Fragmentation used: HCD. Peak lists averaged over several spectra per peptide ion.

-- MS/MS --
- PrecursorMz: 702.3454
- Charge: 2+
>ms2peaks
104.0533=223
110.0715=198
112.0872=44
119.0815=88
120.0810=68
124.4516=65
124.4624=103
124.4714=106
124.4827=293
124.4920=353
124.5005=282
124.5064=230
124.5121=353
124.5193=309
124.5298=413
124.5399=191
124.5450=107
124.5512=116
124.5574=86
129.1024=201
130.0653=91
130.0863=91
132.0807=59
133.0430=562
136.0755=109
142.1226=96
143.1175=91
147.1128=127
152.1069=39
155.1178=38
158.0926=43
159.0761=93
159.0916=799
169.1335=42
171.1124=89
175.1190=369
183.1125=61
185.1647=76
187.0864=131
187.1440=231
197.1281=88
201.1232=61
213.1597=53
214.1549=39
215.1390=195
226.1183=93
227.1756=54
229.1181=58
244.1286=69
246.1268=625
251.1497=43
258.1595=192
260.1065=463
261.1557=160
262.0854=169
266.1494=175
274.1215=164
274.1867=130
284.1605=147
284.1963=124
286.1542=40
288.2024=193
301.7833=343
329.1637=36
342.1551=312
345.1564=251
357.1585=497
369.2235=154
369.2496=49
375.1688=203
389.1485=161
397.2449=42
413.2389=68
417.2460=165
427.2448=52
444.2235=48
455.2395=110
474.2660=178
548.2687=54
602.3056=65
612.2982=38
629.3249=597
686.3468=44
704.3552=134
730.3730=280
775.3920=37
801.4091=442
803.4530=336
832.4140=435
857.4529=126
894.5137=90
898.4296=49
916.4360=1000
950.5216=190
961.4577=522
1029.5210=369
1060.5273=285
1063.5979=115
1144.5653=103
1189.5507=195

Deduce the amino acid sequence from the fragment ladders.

Neutral mass 1402.676 Da (precursor m/z 702.3454, 2+).

From the C-terminus, the y series, with water plus one proton (19.018) as its origin:
y1 175.1190: +156.1012 = R
y2 288.2024: +113.0834 = L/I
y3 417.2460: +129.0436 = E
y5 629.3249: +212.0789 = tentatively D + P, order unknown
y6 730.3730: +101.0481 = T
y7 801.4091: +71.0361 = A
y8 916.4360: +115.0269 = D
y9 1029.5210: +113.0850 = L/I
y(n) 1189.5507: +160.0297 = tentatively C + G, order unknown
Remainder from the last y ion to MH+: 214.13 = tentatively L/I + T, order unknown

Reading the b ions from the N-terminus, with a proton (1.007) as the start:
b2 215.1390: +214.1317 = tentatively L/I + T, order unknown
b(n) 375.1688: +160.0298 = tentatively C + G, order unknown

From these steps alone: [gap 214.1317][gap 160.0298]LDAT[gap 212.0789]ELR. Leu and Ile weigh the same, so both are written L.

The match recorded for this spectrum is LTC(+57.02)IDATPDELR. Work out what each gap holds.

LT weighs 214.132, for the gap of 214.1317.
C(+57.02) weighs 160.031, for the gap of 160.0298.
PD weighs 212.080, for the gap of 212.0789.
Calculated mass 1402.676 Da; observed 1402.676 Da.

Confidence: 0.99
Ion assignments: 916.4360 y8, 629.3249 y5, 133.0430 C(cam) immonium, 357.1585 b3-H2O, 801.4091 y7, 175.1190 y1, 1029.5210 y9, 730.3730 y6, 187.1440 a2, 375.1688 b3, 215.1390 b2, 1189.5507 y10, 288.2024 y2, 417.2460 y3, 389.1485 int C(+57.02)ID, 197.1281 b2-H2O, 898.4296 y8-H2O, 112.0872 R-NH3 immonium, 158.0926 y1-NH3, 612.2982 y5-NH3